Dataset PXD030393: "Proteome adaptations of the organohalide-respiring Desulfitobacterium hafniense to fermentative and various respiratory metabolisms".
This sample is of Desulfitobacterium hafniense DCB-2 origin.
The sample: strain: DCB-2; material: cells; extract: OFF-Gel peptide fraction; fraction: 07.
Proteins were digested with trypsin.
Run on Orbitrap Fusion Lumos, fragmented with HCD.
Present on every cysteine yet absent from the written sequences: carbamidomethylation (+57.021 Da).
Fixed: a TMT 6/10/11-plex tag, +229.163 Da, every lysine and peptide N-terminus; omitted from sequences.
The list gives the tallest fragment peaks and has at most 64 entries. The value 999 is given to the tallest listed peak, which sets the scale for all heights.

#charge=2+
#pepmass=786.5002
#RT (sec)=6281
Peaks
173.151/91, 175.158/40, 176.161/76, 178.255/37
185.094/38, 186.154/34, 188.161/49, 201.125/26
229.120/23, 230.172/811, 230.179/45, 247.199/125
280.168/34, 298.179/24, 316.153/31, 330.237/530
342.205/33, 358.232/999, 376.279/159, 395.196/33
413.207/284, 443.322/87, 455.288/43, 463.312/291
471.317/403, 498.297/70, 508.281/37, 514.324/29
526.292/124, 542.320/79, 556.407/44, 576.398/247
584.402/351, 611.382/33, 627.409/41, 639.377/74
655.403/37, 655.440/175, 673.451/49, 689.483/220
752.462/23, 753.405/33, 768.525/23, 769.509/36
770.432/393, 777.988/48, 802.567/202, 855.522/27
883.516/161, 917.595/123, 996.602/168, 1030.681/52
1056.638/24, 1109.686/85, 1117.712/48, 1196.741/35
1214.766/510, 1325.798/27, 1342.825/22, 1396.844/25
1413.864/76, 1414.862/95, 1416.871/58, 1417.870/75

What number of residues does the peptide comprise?
10 amino acid residues.

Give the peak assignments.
[(376.28, "y(1)+ +K"), (463.31, "y(2)+ +S"), (576.40, "y(3)+ +L"), (689.48, "y(4)+ +L"), (802.57, "y(5)+ +I"), (917.60, "y(6)+ +D"), (1030.68, "y(7)+ +L"), (1117.71, "y(8)+ +S"), (1214.77, "y(9)+ +P"), (358.23, "b(1)+ +Q"), (455.29, "b(2)+ +P"), (542.32, "b(3)+ +S"), (655.40, "b(4)+ +L"), (770.43, "b(5)+ +D"), (883.52, "b(6)+ +I"), (996.60, "b(7)+ +L"), (1109.69, "b(8)+ +L"), (753.41, "b(5)-NH3+"), (330.24, "a(1)+"), (514.32, "a(3)+"), (627.41, "a(4)+"), (855.52, "a(6)+"), (777.99, "precursor-NH3++"), (185.09, "internal PS"), (201.13, "internal SL"), (229.12, "internal LD"), (280.17, "internal PSL-H2O"), (298.18, "internal PSL"), (316.15, "internal SLD"), (342.21, "internal LDI"), (413.21, "internal PSLD"), (526.29, "internal PSLDI"), (639.38, "internal PSLDIL"), (230.17, "tag ion")]

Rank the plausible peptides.
QPSLDILLSK
Probability correct: 0.99

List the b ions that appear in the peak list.
b1, b2, b3, b4, b5, b6, b7 and b8.

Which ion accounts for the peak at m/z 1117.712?
The ion y(8)+ accounts for m/z 1117.712: the last 8 residues (SLDILLSK), charge 1+.

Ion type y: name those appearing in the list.
y1, y2, y3, y4, y5, y6, y7, y8 and y9.